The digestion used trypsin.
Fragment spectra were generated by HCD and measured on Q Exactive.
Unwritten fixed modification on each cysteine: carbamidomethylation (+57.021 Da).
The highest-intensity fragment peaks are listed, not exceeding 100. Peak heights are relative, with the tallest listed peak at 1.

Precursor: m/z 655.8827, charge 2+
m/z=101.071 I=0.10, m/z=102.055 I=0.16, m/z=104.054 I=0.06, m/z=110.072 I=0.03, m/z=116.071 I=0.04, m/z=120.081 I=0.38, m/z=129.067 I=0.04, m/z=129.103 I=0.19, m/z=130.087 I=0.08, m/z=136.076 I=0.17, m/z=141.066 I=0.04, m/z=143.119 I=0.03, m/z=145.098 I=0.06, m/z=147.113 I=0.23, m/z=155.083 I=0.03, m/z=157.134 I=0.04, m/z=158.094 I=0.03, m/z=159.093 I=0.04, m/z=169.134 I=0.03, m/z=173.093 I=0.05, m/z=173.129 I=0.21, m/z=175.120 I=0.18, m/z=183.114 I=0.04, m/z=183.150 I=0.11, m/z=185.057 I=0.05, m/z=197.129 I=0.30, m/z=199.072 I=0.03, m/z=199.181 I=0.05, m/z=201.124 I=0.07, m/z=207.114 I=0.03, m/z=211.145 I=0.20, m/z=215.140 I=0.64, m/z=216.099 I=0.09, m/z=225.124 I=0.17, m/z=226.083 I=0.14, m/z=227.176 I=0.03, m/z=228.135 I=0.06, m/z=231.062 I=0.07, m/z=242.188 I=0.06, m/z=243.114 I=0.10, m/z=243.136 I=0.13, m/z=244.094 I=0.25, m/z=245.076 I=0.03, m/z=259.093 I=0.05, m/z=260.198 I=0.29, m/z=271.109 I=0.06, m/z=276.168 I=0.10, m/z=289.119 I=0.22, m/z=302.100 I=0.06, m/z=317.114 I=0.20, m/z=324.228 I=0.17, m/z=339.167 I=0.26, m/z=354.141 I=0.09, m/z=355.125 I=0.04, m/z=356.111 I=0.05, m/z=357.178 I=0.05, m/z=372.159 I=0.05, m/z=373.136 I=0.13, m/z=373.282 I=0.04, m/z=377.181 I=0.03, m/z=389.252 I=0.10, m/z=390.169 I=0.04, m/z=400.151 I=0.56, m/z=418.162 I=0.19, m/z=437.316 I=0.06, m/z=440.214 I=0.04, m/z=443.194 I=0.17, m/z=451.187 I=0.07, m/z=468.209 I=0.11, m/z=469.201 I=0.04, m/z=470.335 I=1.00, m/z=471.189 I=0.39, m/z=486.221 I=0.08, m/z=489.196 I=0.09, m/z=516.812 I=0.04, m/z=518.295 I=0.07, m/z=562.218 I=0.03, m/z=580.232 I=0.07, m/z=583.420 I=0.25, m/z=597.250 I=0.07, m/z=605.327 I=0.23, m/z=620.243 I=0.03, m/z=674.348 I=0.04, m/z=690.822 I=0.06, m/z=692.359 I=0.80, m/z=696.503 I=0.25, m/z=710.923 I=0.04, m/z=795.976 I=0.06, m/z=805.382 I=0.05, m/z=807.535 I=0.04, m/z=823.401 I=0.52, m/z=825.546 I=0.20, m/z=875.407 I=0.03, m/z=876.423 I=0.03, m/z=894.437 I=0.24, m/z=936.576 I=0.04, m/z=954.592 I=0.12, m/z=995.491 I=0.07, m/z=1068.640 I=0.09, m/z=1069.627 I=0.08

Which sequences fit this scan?
ELNEELLPILK
Confidence: confident

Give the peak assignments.
147.113 y1 | 260.198 y2 | 373.282 y3 | 470.335 y4 | 583.420 y5 | 696.503 y6 | 825.546 y7 | 954.592 y8 | 1068.640 y9 | 243.136 b2 | 357.178 b3 | 486.221 b4 | 129.103 y1-H2O | 130.087 y1-NH3 | 242.188 y2-H2O | 807.535 y7-H2O | 936.576 y8-H2O | 225.124 b2-H2O | 339.167 b3-H2O | 468.209 b4-H2O | 597.250 b5-H2O | 102.055 a1 | 215.140 a2 | 324.228 int LLP | 355.125 int NEE-H2O | 373.136 int NEE | 437.316 int LLPI

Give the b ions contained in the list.
b2, b3 and b4.